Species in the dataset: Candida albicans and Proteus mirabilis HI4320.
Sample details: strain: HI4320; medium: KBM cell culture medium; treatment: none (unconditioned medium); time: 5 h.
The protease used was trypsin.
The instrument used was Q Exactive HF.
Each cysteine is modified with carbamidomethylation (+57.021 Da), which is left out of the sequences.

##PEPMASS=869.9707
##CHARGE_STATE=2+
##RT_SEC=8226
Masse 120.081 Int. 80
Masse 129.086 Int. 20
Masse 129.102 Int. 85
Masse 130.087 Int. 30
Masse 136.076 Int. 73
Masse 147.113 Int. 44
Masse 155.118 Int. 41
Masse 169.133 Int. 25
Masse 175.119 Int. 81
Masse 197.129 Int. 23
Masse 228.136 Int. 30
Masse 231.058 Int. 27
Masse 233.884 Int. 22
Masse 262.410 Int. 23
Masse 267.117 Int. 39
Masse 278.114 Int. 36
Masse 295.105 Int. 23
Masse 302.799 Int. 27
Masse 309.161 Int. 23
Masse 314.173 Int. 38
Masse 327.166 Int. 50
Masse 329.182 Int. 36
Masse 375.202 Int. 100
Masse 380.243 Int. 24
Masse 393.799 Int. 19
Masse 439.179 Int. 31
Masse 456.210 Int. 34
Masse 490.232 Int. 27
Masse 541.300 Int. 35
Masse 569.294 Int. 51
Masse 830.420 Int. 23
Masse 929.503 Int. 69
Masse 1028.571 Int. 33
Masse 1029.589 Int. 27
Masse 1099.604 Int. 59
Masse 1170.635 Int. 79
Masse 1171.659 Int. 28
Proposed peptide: [+26.0157]-KGDEIAAVVLQVDAER (65%)
Fragment matches: 155.118: b1, 175.119: y1, 228.136: QV internal, 309.161: b3-H2O, 314.173: EIA internal, 327.166: b3, 375.202: y3, 439.179: b4-NH3, 456.210: b4, 490.232: y4, 541.300: y10-H2O++, 569.294: b5, 929.503: y8, 1028.571: y9, 1099.604: y10, 1170.635: y11